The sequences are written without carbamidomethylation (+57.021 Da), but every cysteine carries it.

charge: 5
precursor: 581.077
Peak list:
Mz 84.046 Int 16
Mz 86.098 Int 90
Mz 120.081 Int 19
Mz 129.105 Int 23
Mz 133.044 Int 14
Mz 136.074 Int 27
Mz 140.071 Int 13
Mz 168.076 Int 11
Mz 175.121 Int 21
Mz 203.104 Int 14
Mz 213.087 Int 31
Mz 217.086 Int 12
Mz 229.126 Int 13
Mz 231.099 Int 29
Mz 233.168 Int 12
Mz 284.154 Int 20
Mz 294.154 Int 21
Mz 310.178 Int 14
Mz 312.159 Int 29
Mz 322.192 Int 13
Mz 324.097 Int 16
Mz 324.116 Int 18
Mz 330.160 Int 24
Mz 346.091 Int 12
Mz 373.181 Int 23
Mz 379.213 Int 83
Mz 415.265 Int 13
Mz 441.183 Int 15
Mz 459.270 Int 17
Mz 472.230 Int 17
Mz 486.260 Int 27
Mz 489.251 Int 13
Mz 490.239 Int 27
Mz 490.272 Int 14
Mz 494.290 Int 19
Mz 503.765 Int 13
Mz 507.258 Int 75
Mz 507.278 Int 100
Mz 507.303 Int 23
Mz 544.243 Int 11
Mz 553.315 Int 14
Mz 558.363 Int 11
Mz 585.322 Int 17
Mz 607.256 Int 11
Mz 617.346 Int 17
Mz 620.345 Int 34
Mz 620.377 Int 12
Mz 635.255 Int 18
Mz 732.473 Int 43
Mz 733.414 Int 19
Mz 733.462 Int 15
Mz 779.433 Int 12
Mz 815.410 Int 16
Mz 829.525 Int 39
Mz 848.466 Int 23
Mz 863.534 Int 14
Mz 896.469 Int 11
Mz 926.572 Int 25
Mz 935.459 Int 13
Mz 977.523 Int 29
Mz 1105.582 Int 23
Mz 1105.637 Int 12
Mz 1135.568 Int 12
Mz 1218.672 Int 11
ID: ETVYCLNDDDETEVLKEDIIQGFR
Confidence in the match: almost certain, 99%
Mods: only the fixed ones
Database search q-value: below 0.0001
Organism: Homo sapiens
Residues the ladder does not order: E1-T2, Y4-D9, D10-V14, D18-I19
Matched peaks: immonium E-H2O = 84.046, immonium L/I = 86.098, immonium F = 120.081, immonium C(cam) = 133.044, immonium Y = 136.074, y1 = 175.121, a2 = 203.104, b2-H2O = 213.087, b2 = 231.099, b3-H2O = 312.159, y2 = 322.192, b3 = 330.160, int. DDD = 346.091, y3 = 379.213, int. LKED = 486.260, y8^2+ = 489.251, y4-NH3 = 490.239, y4 = 507.258, y9^2+ = 553.315, y5 = 620.345, b5-H2O = 635.255, y7 = 848.466, y15^2+ = 896.469, y8 = 977.523, y9 = 1105.582, y10 = 1218.672

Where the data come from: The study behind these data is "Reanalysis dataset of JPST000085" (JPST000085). Taxonomy: Homo sapiens. Experimental condition: strain: 585A1 induced pluripotent stem cell line; material: cells. Protein digestion was performed with trypsin. What were the spectra measured on? TripleTOF 5600.